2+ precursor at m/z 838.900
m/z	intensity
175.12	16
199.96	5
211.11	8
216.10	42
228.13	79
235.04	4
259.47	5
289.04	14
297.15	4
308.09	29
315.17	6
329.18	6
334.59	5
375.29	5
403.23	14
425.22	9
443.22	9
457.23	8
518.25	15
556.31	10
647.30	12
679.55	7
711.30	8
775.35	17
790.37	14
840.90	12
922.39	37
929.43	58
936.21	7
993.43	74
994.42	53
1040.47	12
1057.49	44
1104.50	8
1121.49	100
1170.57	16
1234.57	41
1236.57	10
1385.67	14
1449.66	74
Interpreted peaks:
m/z 1121.49: y9
m/z 228.13: b2
m/z 993.43: y8
m/z 1449.66: y12
m/z 929.43: y8-CH4SO
m/z 1057.49: y9-CH4SO
m/z 216.10: internal-QS
m/z 1234.57: y10
m/z 922.39: y7
m/z 775.35: y6
m/z 1170.57: y10-CH4SO
m/z 175.12: y1
m/z 518.25: y4
m/z 1385.67: y12-CH4SO
m/z 403.23: y3
m/z 647.30: y5
m/z 556.31: b5
m/z 425.22: b4-H2O
m/z 443.22: b4
m/z 211.11: b2-NH3
m/z 315.17: b3
m/z 329.18: internal-SQL
m/z 297.15: b3-H2O
Sequence: VQSQLQAM[Oxidation]QEN[Deamidated]VER (0.99)
Modifications: oxidation on M8 and deamidation on N11
Monoisotopic mass: 1675.7835 Da
Share of listed intensity explained: 77%
Backbone bonds with an ion: 11 of 13
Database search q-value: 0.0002
Species: Homo sapiens

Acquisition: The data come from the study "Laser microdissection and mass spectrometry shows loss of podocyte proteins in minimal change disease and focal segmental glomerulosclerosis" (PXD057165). Sample origin: Homo sapiens. Conditions of this sample: material: kidney glomeruli (laser-microdissected, FFPE biopsy); clinical group: primary focal segmental glomerulosclerosis. The digesting enzyme was trypsin. Acquisition was done on Q Exactive.